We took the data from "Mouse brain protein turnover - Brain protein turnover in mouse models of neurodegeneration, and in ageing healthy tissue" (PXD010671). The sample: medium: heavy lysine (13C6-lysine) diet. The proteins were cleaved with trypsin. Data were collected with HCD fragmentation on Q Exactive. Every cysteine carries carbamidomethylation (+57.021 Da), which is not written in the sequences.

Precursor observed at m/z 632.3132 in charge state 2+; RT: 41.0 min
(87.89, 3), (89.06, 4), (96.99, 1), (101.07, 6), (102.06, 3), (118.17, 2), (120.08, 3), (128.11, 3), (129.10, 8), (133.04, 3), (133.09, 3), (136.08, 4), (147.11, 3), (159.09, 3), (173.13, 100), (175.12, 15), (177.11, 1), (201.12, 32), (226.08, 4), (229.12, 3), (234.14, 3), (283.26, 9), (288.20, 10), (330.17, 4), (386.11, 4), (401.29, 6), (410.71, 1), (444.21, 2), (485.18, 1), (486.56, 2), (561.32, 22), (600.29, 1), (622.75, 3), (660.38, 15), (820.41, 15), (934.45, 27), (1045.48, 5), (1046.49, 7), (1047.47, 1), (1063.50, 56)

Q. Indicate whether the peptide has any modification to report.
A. Modifications to report: none.

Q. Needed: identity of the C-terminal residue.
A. R (arginine).

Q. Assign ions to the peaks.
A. 102.06 = Imm-E; 133.04 = Imm-C(cam); 173.13 = a2; 175.12 = y1; 201.12 = b2; 229.12 = int(VE); 288.20 = y2; 330.17 = b3; 401.29 = y3; 410.71 = y6 2+; 444.21 = b4; 561.32 = y4; 660.38 = y5; 820.41 = y6; 934.45 = y7; 1063.50 = y8

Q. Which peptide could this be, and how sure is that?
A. TVENCVCILR 99%

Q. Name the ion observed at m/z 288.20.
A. m/z 288.20: y2, the last 2 residues (LR), charge 1+.

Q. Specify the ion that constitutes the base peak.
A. What appears at m/z 173.13 is a2, namely the first 2 residues (TV), charge 1+, minus CO.